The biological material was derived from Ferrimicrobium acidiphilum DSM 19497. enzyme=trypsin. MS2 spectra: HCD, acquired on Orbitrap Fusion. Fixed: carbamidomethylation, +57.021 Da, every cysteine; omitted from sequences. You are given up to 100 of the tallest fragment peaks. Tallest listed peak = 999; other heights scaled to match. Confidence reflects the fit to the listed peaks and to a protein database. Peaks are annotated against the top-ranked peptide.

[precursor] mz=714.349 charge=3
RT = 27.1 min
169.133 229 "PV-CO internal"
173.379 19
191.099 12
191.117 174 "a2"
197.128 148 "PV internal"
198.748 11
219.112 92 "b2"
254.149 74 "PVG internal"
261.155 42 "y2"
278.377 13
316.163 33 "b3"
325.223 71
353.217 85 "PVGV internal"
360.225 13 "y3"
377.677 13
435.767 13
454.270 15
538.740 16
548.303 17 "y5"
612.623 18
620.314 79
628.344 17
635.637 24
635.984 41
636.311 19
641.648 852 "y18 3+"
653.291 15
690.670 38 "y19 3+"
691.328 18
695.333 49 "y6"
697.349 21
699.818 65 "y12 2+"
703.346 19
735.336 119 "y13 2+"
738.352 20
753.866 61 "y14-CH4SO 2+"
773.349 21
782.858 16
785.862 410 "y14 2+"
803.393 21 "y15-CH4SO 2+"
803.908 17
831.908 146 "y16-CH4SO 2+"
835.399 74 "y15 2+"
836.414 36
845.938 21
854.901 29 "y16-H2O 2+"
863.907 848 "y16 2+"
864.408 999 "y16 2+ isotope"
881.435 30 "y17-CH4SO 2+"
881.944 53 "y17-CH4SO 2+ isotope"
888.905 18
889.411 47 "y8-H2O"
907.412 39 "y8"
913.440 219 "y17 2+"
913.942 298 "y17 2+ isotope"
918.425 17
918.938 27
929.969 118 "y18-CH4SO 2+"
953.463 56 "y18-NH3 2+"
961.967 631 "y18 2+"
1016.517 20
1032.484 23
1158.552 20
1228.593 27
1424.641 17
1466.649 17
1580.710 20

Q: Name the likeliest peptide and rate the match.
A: AFPVGVTAGDRYPDM(ox)STVNK
Match probability: 99%